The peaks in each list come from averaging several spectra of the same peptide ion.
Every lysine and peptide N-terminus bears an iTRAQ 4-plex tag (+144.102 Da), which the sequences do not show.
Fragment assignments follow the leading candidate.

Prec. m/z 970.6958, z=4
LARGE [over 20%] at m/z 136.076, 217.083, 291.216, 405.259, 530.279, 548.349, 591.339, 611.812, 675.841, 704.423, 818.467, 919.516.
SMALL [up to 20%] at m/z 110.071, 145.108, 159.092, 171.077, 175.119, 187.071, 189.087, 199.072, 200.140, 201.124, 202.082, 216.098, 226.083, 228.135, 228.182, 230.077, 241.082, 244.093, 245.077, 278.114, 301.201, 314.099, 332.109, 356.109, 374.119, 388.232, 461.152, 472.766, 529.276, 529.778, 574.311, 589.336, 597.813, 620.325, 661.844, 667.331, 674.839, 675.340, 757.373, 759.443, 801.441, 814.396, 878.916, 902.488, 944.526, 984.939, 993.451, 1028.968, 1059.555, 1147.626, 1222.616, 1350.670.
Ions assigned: y1 = 291.216, y2 = 405.259, y3 = 591.339, y4 = 704.423, y5 = 818.467, y6 = 919.516, y8 = 1147.626, y8 2+ = 574.311, b2 = 548.349, b4 = 759.443, b6 = 944.526, b6 2+ = 472.766, b7 = 1059.555, b7 2+ = 530.279, b8 = 1222.616, b8 2+ = 611.812, b9 = 1350.670, b9 2+ = 675.841, b10 2+ = 757.373, b11 2+ = 814.396, b12 2+ = 878.916, b14 2+ = 993.451, b15 2+ = 1028.968, y2-NH3 = 388.232, y5-NH3 = 801.441, y6-NH3 = 902.488, b9-NH3 2+ = 667.331, b14-NH3 2+ = 984.939, int DA = 187.071, int DT-CO = 189.087, int DT-H2O = 199.072, int NI-CO = 200.140, int ND-CO = 202.082, int TN = 216.098, int DT = 217.083, int NE-H2O = 226.083, int NI = 228.135, int ND = 230.077, int NE = 244.093, int ED = 245.077, int YN = 278.114, int DTD-H2O = 314.099, int DTD = 332.109, int EED-H2O = 356.109, int EED = 374.119, int DSEE = 461.152, imm. Y = 136.076, imm. W = 159.092, tag ion = 145.108
Matches:
1. MKPNANDYQYNENDADTDSEEDLTNIWNK, 0.99
Calculated monoisotopic mass: 3878.7543 Da
Matched intensity: 87%
Cleavages seen: 18 of 28
Order not fixed by the main ion series: M1-K2, P3-N4, A5-N6, N13-D14, D16-E21, D22-L23

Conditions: Species: Plasmodium falciparum. Fragmentation was done with HCD.